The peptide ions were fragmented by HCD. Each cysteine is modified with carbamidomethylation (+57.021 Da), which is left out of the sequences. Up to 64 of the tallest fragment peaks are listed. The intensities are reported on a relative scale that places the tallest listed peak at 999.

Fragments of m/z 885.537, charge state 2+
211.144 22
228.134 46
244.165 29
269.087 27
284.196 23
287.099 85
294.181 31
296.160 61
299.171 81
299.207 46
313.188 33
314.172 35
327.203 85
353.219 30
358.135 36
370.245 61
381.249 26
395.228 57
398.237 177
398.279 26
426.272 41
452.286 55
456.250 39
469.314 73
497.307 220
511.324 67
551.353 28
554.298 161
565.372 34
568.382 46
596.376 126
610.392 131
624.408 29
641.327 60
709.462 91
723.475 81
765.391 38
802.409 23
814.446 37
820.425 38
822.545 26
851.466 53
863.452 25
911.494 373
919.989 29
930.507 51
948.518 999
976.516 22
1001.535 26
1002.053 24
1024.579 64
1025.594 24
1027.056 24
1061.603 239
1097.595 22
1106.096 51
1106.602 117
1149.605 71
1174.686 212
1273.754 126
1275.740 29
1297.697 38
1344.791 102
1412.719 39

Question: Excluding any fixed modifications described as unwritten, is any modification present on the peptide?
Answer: None.

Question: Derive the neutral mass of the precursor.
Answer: It comes to 1769.059 Da, via (m/z − 1.00728) × 2.

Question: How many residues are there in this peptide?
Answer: A total of 17 residues.

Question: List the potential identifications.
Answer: VVGGLAVILPPLSPYFK
Assignment confidence: 0.99

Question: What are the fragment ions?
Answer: int. LP (211.144), int. GGL (228.134), int. LAV (284.196), y2 (294.181), int. GGLA (299.171), b4 (313.188), int. VGGL (327.203), int. PPLS (395.228), a5 (398.279), b5 (426.272), a6 (469.314), b6 (497.307), y4 (554.298), a7 (568.382), b7 (596.376), y5 (641.327), b8 (709.462), b9 (822.545), y7 (851.466), y8-H2O (930.507), y8 (948.518), y9 (1061.603), y10 (1174.686), y11 (1273.754), y12 (1344.791)

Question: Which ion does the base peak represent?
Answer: The m/z 948.518 peak is y8, meaning the last 8 residues (PPLSPYFK), charge 1+.

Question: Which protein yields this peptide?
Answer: NADH dehydrogenase [ubiquinone] 1 alpha subcomplex subunit 3 (NDUFA3, O95167), residues 24 to 40.

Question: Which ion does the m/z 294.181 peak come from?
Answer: m/z 294.181 is labelled y2, which refers to the last 2 residues (FK), charge 1+.